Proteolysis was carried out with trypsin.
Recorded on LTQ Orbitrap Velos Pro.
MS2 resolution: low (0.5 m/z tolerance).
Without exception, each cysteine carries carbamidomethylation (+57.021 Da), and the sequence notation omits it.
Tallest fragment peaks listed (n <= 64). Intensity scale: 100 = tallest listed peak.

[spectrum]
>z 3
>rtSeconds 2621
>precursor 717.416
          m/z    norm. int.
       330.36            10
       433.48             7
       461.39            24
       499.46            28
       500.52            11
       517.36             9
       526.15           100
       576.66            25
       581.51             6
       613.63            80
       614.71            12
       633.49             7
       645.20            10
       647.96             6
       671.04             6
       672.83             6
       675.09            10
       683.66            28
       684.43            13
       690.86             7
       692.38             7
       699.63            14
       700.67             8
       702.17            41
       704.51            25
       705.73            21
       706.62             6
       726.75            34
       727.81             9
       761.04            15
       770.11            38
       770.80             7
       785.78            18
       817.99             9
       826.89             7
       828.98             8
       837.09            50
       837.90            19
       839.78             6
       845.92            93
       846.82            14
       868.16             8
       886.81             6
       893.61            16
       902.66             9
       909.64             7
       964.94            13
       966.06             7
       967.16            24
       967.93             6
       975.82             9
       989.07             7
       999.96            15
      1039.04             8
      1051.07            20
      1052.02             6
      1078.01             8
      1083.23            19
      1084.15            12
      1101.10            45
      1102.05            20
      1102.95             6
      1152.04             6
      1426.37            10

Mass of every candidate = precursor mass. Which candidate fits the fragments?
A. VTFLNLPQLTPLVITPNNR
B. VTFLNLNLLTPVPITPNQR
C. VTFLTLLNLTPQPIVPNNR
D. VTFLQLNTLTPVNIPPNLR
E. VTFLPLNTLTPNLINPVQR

E fits best. Ion matches (b and y): 6 for A, 4 for B, 7 for C, 5 for D and 17 for E.

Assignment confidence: 99%
Fragment assignments: y9^2+ (526.15), y15^2+ (845.92), y5 (613.63), b10 (1101.10), y6 (726.75), y4 (499.46), y12^2+ (683.66), y10^2+ (576.66), b4 (461.39), b10 isotope (1102.05), y9 (1051.07), b7 (785.78), b9 (999.96), y5 isotope (614.71), y4 isotope (500.52), b3-H2O (330.36), y6 isotope (727.81), y17^2+ (975.82), a4 (433.48), b15^2+ (826.89), y10 (1152.04), b8 (886.81), y9 isotope (1052.02), y7 (839.78)